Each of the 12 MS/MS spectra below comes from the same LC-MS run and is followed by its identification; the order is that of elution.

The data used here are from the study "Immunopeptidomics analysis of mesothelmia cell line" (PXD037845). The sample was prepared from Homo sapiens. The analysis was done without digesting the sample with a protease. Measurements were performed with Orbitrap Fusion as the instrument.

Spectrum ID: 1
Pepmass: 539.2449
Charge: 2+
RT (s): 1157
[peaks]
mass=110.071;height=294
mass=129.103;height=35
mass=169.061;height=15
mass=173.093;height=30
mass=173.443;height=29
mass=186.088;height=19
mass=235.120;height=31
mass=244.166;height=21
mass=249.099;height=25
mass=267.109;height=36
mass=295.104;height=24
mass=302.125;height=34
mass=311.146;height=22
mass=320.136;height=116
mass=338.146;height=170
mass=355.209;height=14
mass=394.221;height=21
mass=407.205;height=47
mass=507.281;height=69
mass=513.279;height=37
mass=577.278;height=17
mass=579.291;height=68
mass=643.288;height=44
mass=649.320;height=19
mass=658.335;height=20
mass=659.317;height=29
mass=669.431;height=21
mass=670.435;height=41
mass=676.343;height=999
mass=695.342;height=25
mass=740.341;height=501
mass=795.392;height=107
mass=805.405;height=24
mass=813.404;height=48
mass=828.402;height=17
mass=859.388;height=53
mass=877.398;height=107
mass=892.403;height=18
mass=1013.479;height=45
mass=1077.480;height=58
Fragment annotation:
mz,ion
110.071,imm(H)
173.093,a2
320.136,b6++
338.146,b3
579.291,y5-CH4SO
643.288,y5
676.343,y6-CH4SO
740.341,y6
813.404,y7-CH4SO
859.388,y7-H2O
877.398,y7
1077.480,precursor
Best candidate: AEHPGM(ox)RTY
ID confidence: 0.99
Formula: C45H68N14O15S

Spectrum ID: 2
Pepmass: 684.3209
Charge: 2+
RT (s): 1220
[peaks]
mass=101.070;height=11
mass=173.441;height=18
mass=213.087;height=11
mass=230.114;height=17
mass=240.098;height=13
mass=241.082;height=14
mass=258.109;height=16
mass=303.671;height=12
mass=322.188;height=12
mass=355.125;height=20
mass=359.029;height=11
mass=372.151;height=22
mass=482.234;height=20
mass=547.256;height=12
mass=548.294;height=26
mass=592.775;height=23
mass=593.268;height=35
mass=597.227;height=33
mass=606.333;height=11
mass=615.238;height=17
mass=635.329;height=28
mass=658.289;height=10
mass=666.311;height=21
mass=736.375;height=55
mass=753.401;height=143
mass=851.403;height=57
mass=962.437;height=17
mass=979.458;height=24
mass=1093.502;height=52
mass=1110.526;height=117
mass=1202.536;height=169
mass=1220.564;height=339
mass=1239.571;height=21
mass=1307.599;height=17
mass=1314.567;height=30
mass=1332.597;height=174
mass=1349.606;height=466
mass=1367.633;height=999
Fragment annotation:
mz,ion
101.070,a1
230.114,a2
240.098,b2-H2O
241.082,b2-NH3
258.109,b2
322.188,y2
355.125,b3-NH3
372.151,b3
547.256,y9-NH3++
548.294,y4-NH3
592.775,b10-H2O++
593.268,b10-NH3++
597.227,b5-H2O
615.238,b5
635.329,y5-NH3
736.375,y6-NH3
753.401,y6
851.403,y7-NH3
979.458,y8-NH3
1093.502,y9-NH3
1110.526,y9
1239.571,y10
1367.633,precursor
Best candidate: QENQDTSSRRF
ID confidence: 0.99
Formula: C54H86N20O22

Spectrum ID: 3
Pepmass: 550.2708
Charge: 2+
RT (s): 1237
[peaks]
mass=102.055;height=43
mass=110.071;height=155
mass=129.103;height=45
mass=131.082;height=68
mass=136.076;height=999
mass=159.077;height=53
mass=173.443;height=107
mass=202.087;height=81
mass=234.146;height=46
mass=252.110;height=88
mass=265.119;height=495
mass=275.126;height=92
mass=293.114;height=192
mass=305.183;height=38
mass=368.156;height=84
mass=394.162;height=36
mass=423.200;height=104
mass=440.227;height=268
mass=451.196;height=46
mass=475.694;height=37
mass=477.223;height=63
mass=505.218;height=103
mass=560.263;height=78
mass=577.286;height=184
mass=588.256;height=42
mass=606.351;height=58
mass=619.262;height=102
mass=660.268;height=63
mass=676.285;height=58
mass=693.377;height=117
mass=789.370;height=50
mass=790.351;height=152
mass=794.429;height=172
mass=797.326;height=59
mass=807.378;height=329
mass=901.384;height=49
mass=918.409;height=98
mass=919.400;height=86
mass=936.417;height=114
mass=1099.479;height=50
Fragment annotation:
mz,ion
129.103,y1-H2O
131.082,a2
159.077,b2
234.146,y2
305.183,y3
606.351,y6
693.377,y7
794.429,y8
Best candidate: SAM(ox)TSTSLASK
ID confidence: 0.90
Formula: C43H78N12O19S
Likely also present: YETEHHNGI (2+), giving b2 293.114, b3 394.162, y4 440.227, y5 577.286, b5 660.268, b6 797.326, y7 807.378, y8 936.417

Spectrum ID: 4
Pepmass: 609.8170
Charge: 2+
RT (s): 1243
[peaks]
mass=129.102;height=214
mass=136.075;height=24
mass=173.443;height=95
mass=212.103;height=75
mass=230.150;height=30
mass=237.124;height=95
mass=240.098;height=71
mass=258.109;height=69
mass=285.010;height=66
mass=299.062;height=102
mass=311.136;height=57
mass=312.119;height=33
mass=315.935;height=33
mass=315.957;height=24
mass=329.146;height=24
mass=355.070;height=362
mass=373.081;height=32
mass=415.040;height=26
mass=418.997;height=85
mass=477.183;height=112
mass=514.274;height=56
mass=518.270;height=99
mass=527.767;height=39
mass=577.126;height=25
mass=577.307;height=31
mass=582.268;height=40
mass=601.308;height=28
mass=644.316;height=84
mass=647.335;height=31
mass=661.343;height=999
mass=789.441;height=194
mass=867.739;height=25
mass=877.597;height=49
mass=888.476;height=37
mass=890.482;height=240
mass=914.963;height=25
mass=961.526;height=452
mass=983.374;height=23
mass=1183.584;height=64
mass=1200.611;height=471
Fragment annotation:
mz,ion
212.103,int. PN
230.150,int. TK
240.098,b2-H2O
258.109,b2
311.136,b3-H2O
312.119,b3-NH3
329.146,b3
518.270,b9-H2O++
601.308,precursor-NH3++
644.316,y5-NH3
661.343,y5
789.441,y6
890.482,y7
961.526,y8
Best candidate: QEATKPNRQF
ID confidence: 0.90
Formula: C52H83N17O17

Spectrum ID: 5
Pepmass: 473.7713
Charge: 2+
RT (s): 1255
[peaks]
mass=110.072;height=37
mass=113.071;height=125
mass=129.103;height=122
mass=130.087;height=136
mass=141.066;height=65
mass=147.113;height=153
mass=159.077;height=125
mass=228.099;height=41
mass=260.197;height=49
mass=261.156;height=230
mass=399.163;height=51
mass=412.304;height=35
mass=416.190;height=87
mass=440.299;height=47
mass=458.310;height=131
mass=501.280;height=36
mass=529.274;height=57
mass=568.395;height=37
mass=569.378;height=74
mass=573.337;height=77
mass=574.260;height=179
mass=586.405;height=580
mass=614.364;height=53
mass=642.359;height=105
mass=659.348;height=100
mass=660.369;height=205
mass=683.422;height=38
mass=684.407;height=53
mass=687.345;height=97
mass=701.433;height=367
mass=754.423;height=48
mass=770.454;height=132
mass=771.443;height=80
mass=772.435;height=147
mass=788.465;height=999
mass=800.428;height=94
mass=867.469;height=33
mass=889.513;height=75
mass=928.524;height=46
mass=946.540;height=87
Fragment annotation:
mz,ion
129.103,y1-H2O
130.087,y1-NH3
141.066,b2-H2O
147.113,y1
159.077,b2
228.099,b3-H2O
260.197,y2
416.190,int. SDGR
440.299,int. GRIL
569.378,y5-NH3
574.260,b6
586.405,y5
659.348,a7
683.422,y6-H2O
684.407,y6-NH3
687.345,b7
701.433,y6
770.454,y7-H2O
771.443,y7-NH3
772.435,a8
788.465,y7
800.428,b8
889.513,y8
946.540,precursor
Best candidate: GTSDGRILK
ID confidence: 0.99
Formula: C39H71N13O14

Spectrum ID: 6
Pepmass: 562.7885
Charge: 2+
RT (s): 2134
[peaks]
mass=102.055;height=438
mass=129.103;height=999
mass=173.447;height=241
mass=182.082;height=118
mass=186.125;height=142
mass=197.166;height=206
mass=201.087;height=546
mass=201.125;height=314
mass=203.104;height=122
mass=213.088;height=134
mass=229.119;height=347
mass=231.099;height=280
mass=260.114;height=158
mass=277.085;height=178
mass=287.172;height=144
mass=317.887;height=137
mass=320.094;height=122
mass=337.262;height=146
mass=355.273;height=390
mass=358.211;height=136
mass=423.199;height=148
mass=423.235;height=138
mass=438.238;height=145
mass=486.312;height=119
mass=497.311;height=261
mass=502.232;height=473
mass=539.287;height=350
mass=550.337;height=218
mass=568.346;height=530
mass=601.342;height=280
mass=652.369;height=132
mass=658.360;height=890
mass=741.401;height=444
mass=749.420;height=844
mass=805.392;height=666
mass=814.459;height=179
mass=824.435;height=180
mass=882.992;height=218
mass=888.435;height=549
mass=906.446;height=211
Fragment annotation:
mz,ion
102.055,imm(E)
182.082,y1
201.125,a2
229.119,b2
438.238,y4
539.287,y5
652.369,y6
749.420,y7
Best candidate: VEM(ox)PLTGKAY
ID confidence: 0.99
Formula: C50H81N11O16S

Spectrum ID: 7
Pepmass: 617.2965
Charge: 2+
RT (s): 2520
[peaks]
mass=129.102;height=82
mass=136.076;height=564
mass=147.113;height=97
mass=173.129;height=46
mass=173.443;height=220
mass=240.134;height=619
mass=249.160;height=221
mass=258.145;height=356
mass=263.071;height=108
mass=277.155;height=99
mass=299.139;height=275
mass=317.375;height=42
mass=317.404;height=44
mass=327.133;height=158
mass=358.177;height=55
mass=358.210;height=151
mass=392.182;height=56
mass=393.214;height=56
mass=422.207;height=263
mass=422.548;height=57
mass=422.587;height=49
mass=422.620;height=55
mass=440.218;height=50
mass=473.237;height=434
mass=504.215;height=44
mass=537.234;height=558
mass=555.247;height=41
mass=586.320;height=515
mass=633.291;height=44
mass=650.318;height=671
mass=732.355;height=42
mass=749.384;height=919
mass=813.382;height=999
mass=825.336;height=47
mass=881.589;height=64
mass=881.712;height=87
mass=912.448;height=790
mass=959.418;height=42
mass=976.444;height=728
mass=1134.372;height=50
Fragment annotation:
mz,ion
129.102,y1-H2O
136.076,imm(Y)
147.113,y1
240.134,b3-H2O
249.160,int. IY-CO
258.145,b3
263.071,int. DM(ox)
277.155,int. IY
299.139,int. YY-CO
327.133,int. YY
358.210,y3-CH4SO
392.182,int. YID
422.207,y3
440.218,int. IYY
473.237,y4-CH4SO
504.215,int. IDM(ox)Q
537.234,y4
555.247,int. YYID
586.320,y5-CH4SO
633.291,y5-NH3
650.318,y5
749.384,y6-CH4SO
813.382,y6
912.448,y7-CH4SO
959.418,b8
976.444,y7
Best candidate: GSIYYIDM(ox)QK
ID confidence: 0.99
Formula: C55H84N12O18S

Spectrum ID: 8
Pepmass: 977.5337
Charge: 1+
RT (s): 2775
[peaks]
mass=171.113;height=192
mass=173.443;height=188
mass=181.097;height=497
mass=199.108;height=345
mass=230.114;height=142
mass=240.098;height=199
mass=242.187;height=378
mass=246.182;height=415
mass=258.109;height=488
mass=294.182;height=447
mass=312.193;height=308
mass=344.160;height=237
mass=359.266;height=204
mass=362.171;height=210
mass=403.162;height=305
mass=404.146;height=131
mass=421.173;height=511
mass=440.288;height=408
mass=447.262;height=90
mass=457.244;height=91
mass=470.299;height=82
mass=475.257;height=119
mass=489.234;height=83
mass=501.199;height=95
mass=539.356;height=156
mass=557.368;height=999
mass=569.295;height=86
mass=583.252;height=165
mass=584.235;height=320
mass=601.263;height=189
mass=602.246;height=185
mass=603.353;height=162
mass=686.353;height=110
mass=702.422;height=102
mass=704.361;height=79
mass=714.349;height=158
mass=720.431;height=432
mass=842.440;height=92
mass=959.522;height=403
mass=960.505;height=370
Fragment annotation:
mz,ion
171.113,int. PT-CO
181.097,int. PT-H2O
199.108,int. PT
230.114,a2
242.187,int. LK
246.182,y2
258.109,b2
294.182,int. PTL-H2O
312.193,int. PTL
344.160,int. YPT-H2O
359.266,y3
362.171,int. YPT
421.173,b3
440.288,int. PTLK
475.257,int. YPTL
501.199,b4-NH3
539.356,y5-H2O
557.368,y5
601.263,b5-H2O
602.246,b5-NH3
702.422,y6-H2O
714.349,b6-H2O
720.431,y6
842.440,b7-H2O
959.522,precursor-H2O
960.505,precursor-NH3
Best candidate: QEYPTLKV
ID confidence: 0.99
Formula: C45H72N10O14

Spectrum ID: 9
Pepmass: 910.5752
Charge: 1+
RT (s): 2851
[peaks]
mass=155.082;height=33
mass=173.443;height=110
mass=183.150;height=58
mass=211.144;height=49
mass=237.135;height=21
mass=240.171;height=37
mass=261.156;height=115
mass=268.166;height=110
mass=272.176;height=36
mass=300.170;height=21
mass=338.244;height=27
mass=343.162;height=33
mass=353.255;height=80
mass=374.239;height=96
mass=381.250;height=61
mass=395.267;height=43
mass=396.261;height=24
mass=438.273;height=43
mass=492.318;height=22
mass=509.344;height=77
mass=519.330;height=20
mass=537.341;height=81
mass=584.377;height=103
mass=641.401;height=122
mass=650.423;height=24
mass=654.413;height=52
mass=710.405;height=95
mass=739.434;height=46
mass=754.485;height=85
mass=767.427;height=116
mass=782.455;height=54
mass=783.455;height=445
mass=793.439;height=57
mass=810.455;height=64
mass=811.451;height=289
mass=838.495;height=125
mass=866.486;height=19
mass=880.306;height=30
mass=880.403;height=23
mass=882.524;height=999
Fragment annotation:
mz,ion
261.156,y2
374.239,y3
509.344,a6
519.330,b6-H2O
537.341,b6
584.377,y5
641.401,y6
650.423,b7
754.485,y7
Best candidate: GVLGPIINK
ID confidence: 0.99
Formula: C42H75N11O11

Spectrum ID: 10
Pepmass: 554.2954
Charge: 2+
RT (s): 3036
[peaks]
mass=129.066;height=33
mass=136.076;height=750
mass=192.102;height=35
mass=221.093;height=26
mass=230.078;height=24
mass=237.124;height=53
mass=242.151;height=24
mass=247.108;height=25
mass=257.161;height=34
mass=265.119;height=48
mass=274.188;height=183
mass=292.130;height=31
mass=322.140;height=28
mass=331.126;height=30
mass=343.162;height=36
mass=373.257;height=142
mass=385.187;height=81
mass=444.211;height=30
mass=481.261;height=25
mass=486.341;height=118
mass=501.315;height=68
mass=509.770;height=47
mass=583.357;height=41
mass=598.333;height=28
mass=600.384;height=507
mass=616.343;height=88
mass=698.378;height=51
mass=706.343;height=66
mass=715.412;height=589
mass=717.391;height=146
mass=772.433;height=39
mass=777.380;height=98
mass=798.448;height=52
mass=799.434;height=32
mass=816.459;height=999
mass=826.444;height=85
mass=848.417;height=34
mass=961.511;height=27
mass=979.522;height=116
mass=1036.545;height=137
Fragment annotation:
mz,ion
129.066,b2
136.076,imm(Y)
221.093,int. GY
230.078,int. DN
237.124,int. YT-CO
247.108,int. YT-H2O
257.161,y2-NH3
265.119,int. YT
274.188,y2
292.130,b3
322.140,int. GYT
331.126,int. TDN
343.162,int. DNL
373.257,y3
444.211,int. TDNL
481.261,y8-H2O++
486.341,y4
509.770,y9-H2O++
583.357,y5-NH3
600.384,y5
715.412,y6
798.448,y7-H2O
799.434,y7-NH3
816.459,y7
961.511,y8-H2O
979.522,y8
1036.545,y9
Best candidate: AGYTDNLVRV
ID confidence: 0.99
Formula: C48H78N14O16

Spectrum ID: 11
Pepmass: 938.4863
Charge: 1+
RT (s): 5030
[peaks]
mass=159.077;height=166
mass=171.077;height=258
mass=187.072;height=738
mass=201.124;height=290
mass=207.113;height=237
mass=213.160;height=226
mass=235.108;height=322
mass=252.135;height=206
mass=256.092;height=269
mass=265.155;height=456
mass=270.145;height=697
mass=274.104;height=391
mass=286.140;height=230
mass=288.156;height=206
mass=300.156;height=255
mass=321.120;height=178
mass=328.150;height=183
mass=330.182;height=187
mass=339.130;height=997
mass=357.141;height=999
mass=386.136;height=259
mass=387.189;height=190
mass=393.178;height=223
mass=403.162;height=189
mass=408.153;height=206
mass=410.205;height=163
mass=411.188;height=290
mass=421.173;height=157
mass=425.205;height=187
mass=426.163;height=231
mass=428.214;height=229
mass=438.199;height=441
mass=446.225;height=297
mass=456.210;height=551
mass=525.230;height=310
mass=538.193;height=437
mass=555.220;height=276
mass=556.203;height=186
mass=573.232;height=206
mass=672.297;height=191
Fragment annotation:
mz,ion
159.077,a2
187.072,b2
265.155,y2
270.145,int. STV-H2O
274.104,b3
288.156,int. STV
357.141,b4-H2O
456.210,b5-H2O
Best candidate: GESTVLSFV
ID confidence: 0.90
Formula: C42H67N9O15

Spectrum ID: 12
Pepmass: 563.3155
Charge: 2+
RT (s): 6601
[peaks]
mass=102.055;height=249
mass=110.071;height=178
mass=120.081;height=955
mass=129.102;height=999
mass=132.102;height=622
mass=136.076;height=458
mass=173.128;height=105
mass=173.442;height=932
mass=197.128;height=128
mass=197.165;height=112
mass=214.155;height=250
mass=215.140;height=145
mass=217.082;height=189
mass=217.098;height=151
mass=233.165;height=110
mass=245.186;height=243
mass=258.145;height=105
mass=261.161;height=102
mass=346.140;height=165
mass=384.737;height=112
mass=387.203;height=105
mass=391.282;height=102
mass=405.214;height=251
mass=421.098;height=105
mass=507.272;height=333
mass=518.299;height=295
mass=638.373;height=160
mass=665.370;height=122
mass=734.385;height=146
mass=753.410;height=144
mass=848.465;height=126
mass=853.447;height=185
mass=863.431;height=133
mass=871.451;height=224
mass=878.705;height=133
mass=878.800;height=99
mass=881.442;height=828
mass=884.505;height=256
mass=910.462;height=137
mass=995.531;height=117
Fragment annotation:
mz,ion
102.055,imm(E)
120.081,imm(F)
132.102,y1
245.186,y2
258.145,b2
387.203,b3-H2O
405.214,b3
518.299,b4
665.370,b5
734.385,b6-H2O
853.447,a7
863.431,b7-H2O
881.442,b7
Best candidate: KEFIFSELL
ID confidence: 0.99
Formula: C55H84N10O15